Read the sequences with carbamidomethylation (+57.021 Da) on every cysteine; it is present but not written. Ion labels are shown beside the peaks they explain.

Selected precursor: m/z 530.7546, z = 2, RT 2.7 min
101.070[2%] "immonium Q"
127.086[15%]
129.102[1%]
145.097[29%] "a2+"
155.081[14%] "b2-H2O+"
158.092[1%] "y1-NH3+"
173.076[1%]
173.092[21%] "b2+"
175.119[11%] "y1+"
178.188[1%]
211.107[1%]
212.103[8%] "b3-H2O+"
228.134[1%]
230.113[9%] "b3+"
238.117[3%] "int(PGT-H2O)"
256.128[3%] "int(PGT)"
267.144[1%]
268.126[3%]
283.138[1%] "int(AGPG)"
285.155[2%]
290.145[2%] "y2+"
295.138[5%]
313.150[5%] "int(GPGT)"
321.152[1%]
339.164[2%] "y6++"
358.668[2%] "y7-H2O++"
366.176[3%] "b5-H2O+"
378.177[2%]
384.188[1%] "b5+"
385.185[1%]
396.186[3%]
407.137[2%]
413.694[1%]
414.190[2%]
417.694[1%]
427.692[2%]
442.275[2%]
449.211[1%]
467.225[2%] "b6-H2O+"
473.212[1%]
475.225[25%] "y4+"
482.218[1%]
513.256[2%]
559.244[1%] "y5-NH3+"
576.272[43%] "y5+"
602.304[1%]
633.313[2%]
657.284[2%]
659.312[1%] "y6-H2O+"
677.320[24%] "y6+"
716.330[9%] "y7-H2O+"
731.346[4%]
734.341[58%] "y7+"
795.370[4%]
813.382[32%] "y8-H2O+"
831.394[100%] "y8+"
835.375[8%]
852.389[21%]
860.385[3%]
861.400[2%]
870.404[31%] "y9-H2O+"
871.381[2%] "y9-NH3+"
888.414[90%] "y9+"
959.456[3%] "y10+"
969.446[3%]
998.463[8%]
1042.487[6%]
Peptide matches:
1. TAGPGTTGQDR [99%]
Mods: none | Elemental formula: C41H69N15O18 | Calculated monoisotopic mass: 1059.4945 Da | Error: +0.1 ppm | Explained intensity: 82% | Bonds covered: 9 of 10 | Order not fixed by the main ion series: G8-Q9

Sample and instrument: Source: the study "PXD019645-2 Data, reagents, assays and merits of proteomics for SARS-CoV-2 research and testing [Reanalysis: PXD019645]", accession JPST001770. Cleavage enzyme: trypsin. The measurements were made on Orbitrap Fusion Lumos.